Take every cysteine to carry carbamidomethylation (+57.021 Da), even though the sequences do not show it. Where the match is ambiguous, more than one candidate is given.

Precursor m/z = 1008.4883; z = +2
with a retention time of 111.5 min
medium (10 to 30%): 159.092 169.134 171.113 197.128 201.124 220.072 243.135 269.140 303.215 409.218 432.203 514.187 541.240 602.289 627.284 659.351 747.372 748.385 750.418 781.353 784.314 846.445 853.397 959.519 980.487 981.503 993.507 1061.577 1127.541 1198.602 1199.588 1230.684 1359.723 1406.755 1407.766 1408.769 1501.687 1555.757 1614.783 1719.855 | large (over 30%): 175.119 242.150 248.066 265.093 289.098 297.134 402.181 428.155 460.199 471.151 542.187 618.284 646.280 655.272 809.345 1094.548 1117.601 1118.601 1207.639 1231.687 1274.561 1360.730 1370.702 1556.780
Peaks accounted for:
y1: 175.119
b2: 289.098
b3: 402.181
y10: 1274.561
imm. W: 159.092
y12: 1501.687
y13: 1614.783
First choice: CQIINLGCGFDTLYWR - possible, 50%; else none of these - possible, 50%

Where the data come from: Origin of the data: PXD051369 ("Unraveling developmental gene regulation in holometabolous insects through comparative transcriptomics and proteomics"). Taxonomy: Bombyx mori. Conditions of this sample: material: whole animal; time: egg, freshly laid (white); stage: egg. Proteolysis: trypsin. Setup: Orbitrap Exploris 480, HCD.